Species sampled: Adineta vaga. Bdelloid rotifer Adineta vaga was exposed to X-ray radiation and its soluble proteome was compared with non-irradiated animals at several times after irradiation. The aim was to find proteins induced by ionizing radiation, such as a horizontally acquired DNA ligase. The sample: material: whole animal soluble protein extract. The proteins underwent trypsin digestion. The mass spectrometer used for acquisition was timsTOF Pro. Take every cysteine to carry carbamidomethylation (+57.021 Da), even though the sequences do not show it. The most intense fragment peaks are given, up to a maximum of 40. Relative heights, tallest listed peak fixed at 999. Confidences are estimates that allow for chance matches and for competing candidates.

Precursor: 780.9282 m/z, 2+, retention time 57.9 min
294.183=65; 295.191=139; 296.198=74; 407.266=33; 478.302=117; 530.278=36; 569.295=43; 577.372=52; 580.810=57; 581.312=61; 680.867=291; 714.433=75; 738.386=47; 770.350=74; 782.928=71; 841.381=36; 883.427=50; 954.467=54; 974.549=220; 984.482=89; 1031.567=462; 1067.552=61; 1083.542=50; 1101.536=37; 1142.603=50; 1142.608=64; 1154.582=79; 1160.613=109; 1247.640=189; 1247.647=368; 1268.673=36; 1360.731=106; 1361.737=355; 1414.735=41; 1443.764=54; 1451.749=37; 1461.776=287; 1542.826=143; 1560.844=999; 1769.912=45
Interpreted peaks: {"y(2) +FK": 294.18, "y(3) +I": 407.27, "y(4) +A": 478.30, "y(5) +V": 577.37, "y(6) +H": 714.43, "y(8) +PY": 974.55, "y(9) +G": 1031.57, "y(10) +E": 1160.61, "y(10)^2": 580.81, "y(11) +S": 1247.64, "y(12) +L": 1360.73, "y(12)^2": 680.87, "y(13) +T": 1461.78, "b(5)": 530.28, "b(9)": 984.48, "b(10) +V": 1083.54, "b(11) +A": 1154.58, "b(13) +IF": 1414.74, "y(10)-H2O": 1142.60, "y(13)-H2O": 1443.76, "b(3)-H2O": 296.20, "b(6)-H2O": 569.30, "parent": 1560.84, "y(10)^2 M+1": 581.31}
Best hit: VTLSEGPYHVAIFK [99%]
Modifications: none
Molecular formula: C74H113N17O20
Calculated monoisotopic mass: 1559.8348 Da
Backbone bonds with an ion: 12 of 13
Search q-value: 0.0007
Measured neutral mass: 1559.842 Da
Residues the ladder does not order: P7-Y8